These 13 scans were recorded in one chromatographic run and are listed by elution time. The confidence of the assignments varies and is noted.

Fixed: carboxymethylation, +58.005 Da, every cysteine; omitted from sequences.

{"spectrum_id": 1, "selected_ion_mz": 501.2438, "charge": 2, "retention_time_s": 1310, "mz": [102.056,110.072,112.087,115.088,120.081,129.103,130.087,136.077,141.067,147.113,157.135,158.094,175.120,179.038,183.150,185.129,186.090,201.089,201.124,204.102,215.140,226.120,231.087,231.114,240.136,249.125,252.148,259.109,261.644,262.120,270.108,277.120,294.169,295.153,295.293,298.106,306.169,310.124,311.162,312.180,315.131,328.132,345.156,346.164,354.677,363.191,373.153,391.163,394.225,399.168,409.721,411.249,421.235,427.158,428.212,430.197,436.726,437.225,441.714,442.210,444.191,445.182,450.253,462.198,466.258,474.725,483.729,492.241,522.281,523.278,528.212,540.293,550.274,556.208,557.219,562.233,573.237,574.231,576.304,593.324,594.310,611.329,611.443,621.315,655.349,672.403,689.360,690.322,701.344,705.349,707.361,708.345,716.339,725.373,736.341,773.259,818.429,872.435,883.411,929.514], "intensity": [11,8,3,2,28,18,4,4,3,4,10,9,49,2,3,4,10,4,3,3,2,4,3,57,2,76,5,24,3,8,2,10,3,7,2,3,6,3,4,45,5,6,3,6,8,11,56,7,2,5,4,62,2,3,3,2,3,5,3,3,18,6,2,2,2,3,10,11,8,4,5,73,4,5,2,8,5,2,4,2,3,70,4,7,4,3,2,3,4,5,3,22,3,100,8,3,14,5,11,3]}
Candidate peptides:
  EFNAEVHR	very high
Peak identities: 725.373 is y6, 249.125 is a2, 540.293 is y4, 611.329 is y5, 411.249 is y3, 373.153 is b3-H2O, 175.120 is y1, 312.180 is y2, 120.081 is F immonium, 259.109 is b2-H2O, 708.345 is y6-NH3, 444.191 is b4-H2O, 492.241 is parent-H2O++, 102.056 is a1, 363.191 is y6++, 277.120 is b2, 186.090 is NA internal, 158.094 is y1-NH3, 522.281 is y4-H2O, 354.677 is y6-NH3++, 110.072 is H immonium, 262.120 is FN internal, 295.153 is y2-NH3, 391.163 is b3, 306.169 is y5++, 315.131 is NAE internal, 872.435 is y7, 573.237 is b5-H2O, 201.089 is AE internal, 707.361 is y6-H2O, 436.726 is y7++, 261.644 is y4-H2O++, 112.087 is R-NH3 immonium, 428.212 is y7-NH3++, 294.169 is y2-H2O, 394.225 is y3-NH3, 593.324 is y5-H2O, 462.198 is b4

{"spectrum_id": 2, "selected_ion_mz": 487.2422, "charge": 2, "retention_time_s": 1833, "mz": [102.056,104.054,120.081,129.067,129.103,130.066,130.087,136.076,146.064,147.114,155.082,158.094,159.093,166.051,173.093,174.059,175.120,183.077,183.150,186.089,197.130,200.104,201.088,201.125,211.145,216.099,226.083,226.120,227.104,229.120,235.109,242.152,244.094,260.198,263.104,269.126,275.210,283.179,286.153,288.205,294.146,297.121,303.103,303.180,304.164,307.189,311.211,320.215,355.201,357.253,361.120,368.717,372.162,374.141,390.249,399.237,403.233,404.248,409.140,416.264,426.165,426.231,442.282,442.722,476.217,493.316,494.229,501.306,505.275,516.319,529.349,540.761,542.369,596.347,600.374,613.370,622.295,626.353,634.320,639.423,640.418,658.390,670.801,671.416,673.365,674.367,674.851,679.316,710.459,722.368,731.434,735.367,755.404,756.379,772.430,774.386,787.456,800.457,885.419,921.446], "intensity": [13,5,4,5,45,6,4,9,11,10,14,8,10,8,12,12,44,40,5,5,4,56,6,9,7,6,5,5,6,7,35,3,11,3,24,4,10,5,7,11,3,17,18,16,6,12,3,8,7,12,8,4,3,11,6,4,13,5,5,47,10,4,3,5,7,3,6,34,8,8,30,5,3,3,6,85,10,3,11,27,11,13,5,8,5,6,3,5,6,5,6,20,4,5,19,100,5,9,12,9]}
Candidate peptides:
  AQCPIVER	very high
Peak identities: 774.386 is y6, 613.370 is y5, 200.104 is b2, 175.120 is y1, 183.077 is b2-NH3, 403.233 is y3, 102.056 is E immonium, 307.189 is y5++, 885.419 is y7-NH3, 158.094 is y1-NH3, 361.120 is b3, 516.319 is y4, 286.153 is y2-H2O, 304.164 is y2, 442.722 is y7-H2O++, 756.379 is y6-H2O, 596.347 is y5-NH3, 372.162 is CPI internal

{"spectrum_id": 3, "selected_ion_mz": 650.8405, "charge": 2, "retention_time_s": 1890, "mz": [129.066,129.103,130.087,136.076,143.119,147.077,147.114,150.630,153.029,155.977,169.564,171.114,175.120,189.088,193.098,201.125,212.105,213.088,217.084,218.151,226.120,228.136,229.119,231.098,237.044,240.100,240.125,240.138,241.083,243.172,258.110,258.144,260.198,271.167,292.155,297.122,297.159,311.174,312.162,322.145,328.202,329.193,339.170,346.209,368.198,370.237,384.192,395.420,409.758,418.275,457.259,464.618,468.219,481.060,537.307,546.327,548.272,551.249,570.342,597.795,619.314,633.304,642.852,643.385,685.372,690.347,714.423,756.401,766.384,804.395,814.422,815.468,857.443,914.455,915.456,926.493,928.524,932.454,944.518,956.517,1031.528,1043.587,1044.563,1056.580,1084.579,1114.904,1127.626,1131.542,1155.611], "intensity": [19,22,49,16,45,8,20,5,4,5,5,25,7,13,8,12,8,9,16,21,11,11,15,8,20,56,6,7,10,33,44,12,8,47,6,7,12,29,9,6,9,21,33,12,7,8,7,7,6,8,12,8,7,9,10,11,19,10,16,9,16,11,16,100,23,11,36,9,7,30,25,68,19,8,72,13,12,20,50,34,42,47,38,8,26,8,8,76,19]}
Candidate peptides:
  EQVETAPQASLK	very high
Peak identities: 643.385 is y6, 815.468 is y8, 240.100 is b2-H2O, 944.518 is y9, 130.087 is y1-NH3, 1043.587 is y10, 258.110 is b2, 714.423 is y7, 339.170 is b3-H2O, 243.172 is y2-NH3, 129.103 is y1-H2O, 147.114 is y1, 926.493 is y9-H2O, 297.159 is APQ internal, 546.327 is y5, 241.083 is b2-NH3, 418.275 is y4, 260.198 is y2, 368.198 is APQA internal, 468.219 is b4-H2O, 384.192 is PQAS internal
Likely interfering peptide: LDRLEETVQAK/2 at m/z 651.36, with 218.151 is y2, 229.119 is b2, 346.209 is y3, 857.443 is b7, 956.517 is b8, 1155.611 is b10

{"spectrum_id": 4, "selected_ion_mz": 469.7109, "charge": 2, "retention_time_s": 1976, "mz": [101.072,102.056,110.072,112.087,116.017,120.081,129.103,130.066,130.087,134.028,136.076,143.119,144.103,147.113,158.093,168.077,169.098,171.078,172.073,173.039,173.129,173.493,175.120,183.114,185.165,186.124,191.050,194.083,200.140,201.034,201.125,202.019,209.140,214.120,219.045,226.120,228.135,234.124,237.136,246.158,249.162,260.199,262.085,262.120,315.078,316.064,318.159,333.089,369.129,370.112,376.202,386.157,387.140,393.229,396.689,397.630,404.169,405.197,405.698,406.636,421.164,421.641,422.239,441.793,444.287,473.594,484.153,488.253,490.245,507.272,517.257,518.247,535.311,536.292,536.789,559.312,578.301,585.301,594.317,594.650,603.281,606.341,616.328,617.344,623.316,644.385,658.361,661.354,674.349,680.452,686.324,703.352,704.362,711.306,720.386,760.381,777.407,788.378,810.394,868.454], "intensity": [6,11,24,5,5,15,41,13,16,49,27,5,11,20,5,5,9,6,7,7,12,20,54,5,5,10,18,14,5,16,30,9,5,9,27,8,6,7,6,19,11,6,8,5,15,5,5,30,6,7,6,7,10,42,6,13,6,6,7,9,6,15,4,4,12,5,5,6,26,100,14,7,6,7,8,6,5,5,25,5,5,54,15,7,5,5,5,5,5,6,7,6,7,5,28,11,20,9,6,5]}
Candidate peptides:
  CGNVNFAR	very high
Peak identities: 507.272 is y4, 175.120 is y1, 606.341 is y5, 134.028 is a1, 393.229 is y3, 333.089 is b3, 720.386 is y6, 219.045 is b2, 490.245 is y4-NH3, 777.407 is y7, 246.158 is y2, 191.050 is a2, 201.034 is b2-H2O, 120.081 is F immonium, 315.078 is b3-H2O, 760.381 is y7-NH3, 186.124 is NV-CO internal, 214.120 is NV internal, 234.124 is NF-CO internal, 172.073 is GN internal, 703.352 is y6-NH3, 376.202 is y3-NH3, 158.093 is y1-NH3, 112.087 is R-NH3 immonium, 262.120 is NF internal, 316.064 is b3-NH3

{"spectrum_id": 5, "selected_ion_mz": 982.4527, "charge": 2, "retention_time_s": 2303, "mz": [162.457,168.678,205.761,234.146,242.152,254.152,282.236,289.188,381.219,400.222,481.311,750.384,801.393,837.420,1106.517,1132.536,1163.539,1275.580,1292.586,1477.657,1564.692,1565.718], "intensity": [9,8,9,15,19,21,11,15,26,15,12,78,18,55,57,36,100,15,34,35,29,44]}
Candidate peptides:
  ASLQSGQEGPGDSPGSQFSK	high
Peak identities: 1163.539 is y12, 750.384 is y7, 1106.517 is y11, 837.420 is y8, 1477.657 is y15, 1292.586 is y13, 1564.692 is y16, 381.219 is y3, 254.152 is b3-H2O, 242.152 is LQ internal, 400.222 is b4, 234.146 is y2

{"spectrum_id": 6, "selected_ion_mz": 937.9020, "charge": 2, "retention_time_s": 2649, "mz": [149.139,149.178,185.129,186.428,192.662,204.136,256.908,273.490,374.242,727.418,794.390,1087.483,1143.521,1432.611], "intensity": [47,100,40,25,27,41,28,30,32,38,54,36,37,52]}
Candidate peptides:
  IAEESDSGEYSCTAGIGK	high
Peak identities: 1432.611 is y14, 204.136 is y2, 185.129 is b2, 374.242 is y4

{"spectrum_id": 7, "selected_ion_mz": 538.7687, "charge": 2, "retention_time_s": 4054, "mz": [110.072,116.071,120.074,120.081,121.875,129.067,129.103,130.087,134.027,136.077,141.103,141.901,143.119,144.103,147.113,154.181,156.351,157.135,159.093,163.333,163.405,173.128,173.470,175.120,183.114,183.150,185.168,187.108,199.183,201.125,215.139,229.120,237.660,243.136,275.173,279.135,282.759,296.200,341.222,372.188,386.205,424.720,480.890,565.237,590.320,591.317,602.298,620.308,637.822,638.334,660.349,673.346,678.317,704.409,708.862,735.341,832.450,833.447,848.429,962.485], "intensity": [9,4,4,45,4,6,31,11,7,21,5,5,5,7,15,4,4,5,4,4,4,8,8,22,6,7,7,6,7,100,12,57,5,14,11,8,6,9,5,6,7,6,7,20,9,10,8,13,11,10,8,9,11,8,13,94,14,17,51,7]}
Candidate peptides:
  DLLGLCEQK	very high
Peak identities: 201.125 is a2, 735.341 is y6, 229.120 is b2, 848.429 is y7, 129.103 is y1-H2O, 565.237 is y4, 147.113 is y1, 130.087 is y1-NH3, 678.317 is y5, 275.173 is y2, 386.205 is y3-H2O, 424.720 is y7++

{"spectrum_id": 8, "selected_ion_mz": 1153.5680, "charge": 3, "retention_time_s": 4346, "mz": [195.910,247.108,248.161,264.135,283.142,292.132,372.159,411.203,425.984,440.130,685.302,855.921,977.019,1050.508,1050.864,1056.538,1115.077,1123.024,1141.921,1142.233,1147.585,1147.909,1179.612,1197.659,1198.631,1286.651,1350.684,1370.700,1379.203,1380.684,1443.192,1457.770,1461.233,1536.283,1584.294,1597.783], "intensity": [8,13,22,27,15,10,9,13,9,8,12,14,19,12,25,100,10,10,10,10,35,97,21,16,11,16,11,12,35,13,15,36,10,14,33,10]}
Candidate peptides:
  QYPANQGQDVEYLVTGTHPYPAGPGVALTADTK	high
Peak identities: 1056.538 is y31+++, 1147.909 is parent-NH3+++, 1457.770 is y15, 1379.203 is y27++, 1147.585 is parent-H2O+++, 1584.294 is y31++, 264.135 is a2, 248.161 is y2, 1179.612 is y23++, 977.019 is y20++, 1286.651 is y25++, 1197.659 is y13, 283.142 is PAN internal, 1443.192 is y28++, 411.203 is PANQ internal, 685.302 is b6-NH3, 1370.700 is y27-NH3++, 1350.684 is y26++, 1597.783 is b31-NH3++, 1123.024 is b20-NH3++, 1115.077 is y22++, 292.132 is b2, 372.159 is b3-NH3

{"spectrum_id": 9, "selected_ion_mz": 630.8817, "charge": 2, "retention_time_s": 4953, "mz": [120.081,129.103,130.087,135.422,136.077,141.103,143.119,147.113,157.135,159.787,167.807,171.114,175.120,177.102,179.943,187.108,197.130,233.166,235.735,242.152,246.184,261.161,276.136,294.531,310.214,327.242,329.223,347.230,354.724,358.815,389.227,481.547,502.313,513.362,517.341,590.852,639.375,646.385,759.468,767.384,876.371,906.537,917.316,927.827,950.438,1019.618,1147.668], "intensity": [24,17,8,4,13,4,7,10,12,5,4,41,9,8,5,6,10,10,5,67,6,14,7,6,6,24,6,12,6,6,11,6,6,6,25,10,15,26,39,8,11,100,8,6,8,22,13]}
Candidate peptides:
  LGAIFLEGITVK	very high
Peak identities: 906.537 is y8, 242.152 is b3, 171.114 is b2, 759.468 is y7, 646.385 is y6, 517.341 is y5, 120.081 is F immonium, 1019.618 is y9, 129.103 is y1-H2O, 261.161 is IF internal, 1147.668 is y11, 347.230 is y3, 233.166 is IF-CO internal, 147.113 is y1, 130.087 is y1-NH3, 143.119 is a2, 502.313 is b5, 246.184 is y2, 329.223 is y3-H2O

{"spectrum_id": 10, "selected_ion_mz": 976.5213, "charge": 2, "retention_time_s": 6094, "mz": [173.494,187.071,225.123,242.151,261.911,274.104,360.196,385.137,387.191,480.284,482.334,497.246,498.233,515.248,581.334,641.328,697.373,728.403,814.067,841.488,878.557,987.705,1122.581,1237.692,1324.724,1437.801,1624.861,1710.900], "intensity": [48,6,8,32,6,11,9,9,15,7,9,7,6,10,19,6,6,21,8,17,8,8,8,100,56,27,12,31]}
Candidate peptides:
  LQSGELSPEAVLFTYLGK	high
Peak identities: 1237.692 is y11, 1324.724 is y12, 242.151 is b2, 1710.900 is y16, 1437.801 is y13, 728.403 is y6, 581.334 is y5, 841.488 is y7, 387.191 is SGEL internal, 274.104 is SGE internal, 515.248 is b5, 225.123 is b2-NH3, 480.284 is y4, 187.071 is GE internal

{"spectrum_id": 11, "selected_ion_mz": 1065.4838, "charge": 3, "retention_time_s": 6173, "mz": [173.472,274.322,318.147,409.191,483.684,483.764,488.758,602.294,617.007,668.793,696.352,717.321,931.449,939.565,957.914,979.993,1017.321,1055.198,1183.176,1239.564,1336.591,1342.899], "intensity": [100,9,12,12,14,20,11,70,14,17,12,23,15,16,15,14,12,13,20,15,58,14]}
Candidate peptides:
  STFFNVLTNSQASAENFPFCTIDPNESR	low
Peak identities: 602.294 is y5, 1336.591 is y11, 717.321 is y6, 668.793 is y11++, 931.449 is y8, 318.147 is b3-H2O, 696.352 is b6, 409.191 is FFN internal

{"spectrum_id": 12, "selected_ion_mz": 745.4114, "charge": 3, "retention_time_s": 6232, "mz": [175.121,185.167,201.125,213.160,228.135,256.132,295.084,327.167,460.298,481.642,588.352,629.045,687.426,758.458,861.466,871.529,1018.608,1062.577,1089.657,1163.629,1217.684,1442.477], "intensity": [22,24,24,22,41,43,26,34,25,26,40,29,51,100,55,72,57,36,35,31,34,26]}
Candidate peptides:
  LVSITDPYQQAFLAVQATLR	high
Peak identities: 758.458 is y7, 871.529 is y8, 1018.608 is y9, 687.426 is y6, 228.135 is VQ internal, 588.352 is y5, 1089.657 is y10, 1217.684 is y11, 460.298 is y4, 201.125 is SI internal, 185.167 is a2, 175.121 is y1, 213.160 is b2

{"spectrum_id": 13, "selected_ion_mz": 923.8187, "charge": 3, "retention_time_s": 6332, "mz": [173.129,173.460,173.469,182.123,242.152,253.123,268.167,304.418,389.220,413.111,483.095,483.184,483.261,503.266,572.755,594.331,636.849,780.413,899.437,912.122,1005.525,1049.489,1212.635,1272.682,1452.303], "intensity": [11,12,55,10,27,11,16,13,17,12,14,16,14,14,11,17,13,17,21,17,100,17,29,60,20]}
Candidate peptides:
  LQFPLPSAQWSLEPGIPQWANYVK	high
Peak identities: 1005.525 is y8, 1272.682 is y11, 242.152 is b2, 780.413 is y6, 594.331 is y5, 389.220 is b3, 268.167 is PGI internal, 503.266 is y8++, 636.849 is y11++

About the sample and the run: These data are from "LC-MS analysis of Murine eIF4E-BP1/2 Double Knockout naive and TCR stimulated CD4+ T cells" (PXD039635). Organism: Mus musculus. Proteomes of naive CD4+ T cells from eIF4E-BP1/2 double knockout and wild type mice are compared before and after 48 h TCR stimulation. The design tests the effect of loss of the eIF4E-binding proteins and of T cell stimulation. Sample details: material: CD4+ T cells. The protein sample was treated with trypsin for digestion. Spectra from Orbitrap Fusion.